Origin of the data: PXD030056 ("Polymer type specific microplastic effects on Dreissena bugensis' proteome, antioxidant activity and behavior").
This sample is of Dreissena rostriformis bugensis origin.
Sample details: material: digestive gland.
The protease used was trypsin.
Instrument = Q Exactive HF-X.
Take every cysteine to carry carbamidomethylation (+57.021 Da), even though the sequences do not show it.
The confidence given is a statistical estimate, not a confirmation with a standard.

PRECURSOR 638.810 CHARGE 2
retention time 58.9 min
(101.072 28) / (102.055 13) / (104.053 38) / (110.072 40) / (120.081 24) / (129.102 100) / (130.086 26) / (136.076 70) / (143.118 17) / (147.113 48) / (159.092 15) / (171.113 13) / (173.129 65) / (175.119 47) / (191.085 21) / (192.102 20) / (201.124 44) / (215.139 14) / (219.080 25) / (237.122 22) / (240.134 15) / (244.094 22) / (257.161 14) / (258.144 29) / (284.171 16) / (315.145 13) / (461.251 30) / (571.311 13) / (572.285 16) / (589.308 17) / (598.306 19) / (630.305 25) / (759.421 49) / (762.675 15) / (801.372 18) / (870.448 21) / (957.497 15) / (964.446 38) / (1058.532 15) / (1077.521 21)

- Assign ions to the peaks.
  - y1, 147.113
- y3, 461.251
- y4, 589.308
- y6, 759.421
- y9, 1058.532
- b2, 219.080
- y1-H2O, 129.102
- y1-NH3, 130.086
- y2-H2O, 257.161
- y2-NH3, 258.144
- y4-NH3, 572.285
- y7-NH3, 870.448
- a2, 191.085
- immonium Q, 101.072
- immonium M, 104.053
- immonium W, 159.092

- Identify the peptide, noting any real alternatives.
  MSGNQGLQWQK [almost certain, 99%]